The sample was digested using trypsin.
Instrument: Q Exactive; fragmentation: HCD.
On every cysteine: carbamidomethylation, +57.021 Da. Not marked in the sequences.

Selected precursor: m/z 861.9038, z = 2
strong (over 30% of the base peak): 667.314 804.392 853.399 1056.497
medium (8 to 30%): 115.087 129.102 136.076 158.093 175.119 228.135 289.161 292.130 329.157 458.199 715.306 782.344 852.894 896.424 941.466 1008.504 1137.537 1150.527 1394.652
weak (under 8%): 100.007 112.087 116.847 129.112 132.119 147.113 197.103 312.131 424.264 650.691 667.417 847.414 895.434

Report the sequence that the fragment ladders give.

Neutral precursor mass: 1721.793 Da, from m/z 861.9038 at charge 2+.

y ladder as read from the C-terminus, with water plus a proton (19.018) as the base:
y1 175.119: +156.101 = R
y 289.161: +114.042 = tentatively N, or G + G
y 667.314: +378.153 = residues not identified by this step
y 782.344: +115.030 = D
y 895.434: +113.090 = L/I
y 1008.504: +113.070 = L/I
y 1137.537: +129.033 = E
y 1394.652: +257.115 = a gap that fits A + W, or E + Q (order open)
End of the y ladder to MH+: 328.15 = residues not identified by this step

For the b series, read from the N-terminus and start from a proton (1.007):
b 329.157: +328.150 = residues not identified by this step
b 458.199: +129.042 = E
b 715.306: +257.107 = a gap that fits A + W, or E + Q (order open)
b 941.466: +226.160 = tentatively L/I + L/I
b 1056.497: +115.031 = D

From b 458.199, y 1137.537 and the neutral mass: 128.07 = Q

Putting the steps together: (328.150 Da)EQELLD(378.153 Da)(114.042 Da)R. This is not a full sequence. Read L as L or I.

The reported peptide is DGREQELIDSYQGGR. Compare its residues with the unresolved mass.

DGR accounts for the 328.150 gap (calc. 328.150).
SYQ accounts for the 378.153 gap (calc. 378.154).
GG accounts for the 114.042 gap (calc. 114.043).
Its calculated mass is 1721.797 Da, and the precursor gives 1721.793.

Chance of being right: 0.99
What each peak is: 667.314 = y6, 804.392 = y14^2+, 1056.497 = b9, 853.399 = prec-NH3^2+, 175.119 = y1, 941.466 = b8, 136.076 = immonium Y, 852.894 = prec-H2O^2+, 782.344 = y7, 1008.504 = y9, 158.093 = y1-NH3, 329.157 = b3, 292.130 = internal-YQ, 715.306 = b6, 289.161 = y3, 1137.537 = y10, 1394.652 = y12, 458.199 = b4, 112.087 = immonium R-NH3, 895.434 = y8, 312.131 = b3-NH3, 129.112 = immonium R